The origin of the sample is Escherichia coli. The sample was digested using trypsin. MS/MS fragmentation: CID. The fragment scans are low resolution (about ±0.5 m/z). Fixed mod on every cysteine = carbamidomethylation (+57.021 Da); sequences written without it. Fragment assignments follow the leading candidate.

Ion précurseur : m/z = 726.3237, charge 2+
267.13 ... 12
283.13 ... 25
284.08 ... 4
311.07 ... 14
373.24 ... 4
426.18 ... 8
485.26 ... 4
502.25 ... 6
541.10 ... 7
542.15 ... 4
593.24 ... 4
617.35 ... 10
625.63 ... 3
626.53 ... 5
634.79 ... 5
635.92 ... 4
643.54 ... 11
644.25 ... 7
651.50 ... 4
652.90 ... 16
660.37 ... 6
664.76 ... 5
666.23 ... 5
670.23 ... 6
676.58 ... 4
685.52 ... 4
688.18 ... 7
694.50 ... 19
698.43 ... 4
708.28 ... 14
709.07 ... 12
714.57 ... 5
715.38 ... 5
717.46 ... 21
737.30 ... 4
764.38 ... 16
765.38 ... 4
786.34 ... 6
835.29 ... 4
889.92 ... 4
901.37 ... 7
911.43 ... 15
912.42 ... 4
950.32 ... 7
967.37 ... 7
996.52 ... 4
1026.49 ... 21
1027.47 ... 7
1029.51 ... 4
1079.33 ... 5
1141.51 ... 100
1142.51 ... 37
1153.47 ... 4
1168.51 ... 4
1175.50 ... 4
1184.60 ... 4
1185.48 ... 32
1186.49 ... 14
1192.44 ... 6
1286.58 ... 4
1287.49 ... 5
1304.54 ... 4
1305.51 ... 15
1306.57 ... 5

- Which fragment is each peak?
  283.13  a2
311.07  b2
373.24  y3
426.18  b3
485.26  y4-NH3
502.25  y4
541.10  b4
542.15  b4 isotope
617.35  y5
652.90  y10(2+)
670.23  b5-H2O
688.18  b5
717.46  prec-H2O(2+)
764.38  y6
765.38  y6 isotope
835.29  b6
911.43  y7
912.42  y7 isotope
950.32  b7
1026.49  y8
1027.47  y8 isotope
1079.33  b8
1141.51  y9
1142.51  y9 isotope
1192.44  b9
1286.58  y10-H2O
1304.54  y10
1305.51  b10
1306.57  b10 isotope

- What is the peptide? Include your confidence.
  FYDDM(ox)FDELLK
Assignment confidence: very high
Could also be: none in contention

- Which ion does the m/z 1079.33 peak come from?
  You are looking at b8 at m/z 1079.33, which corresponds to the first 8 residues (FYDDMFDE), charge 1+.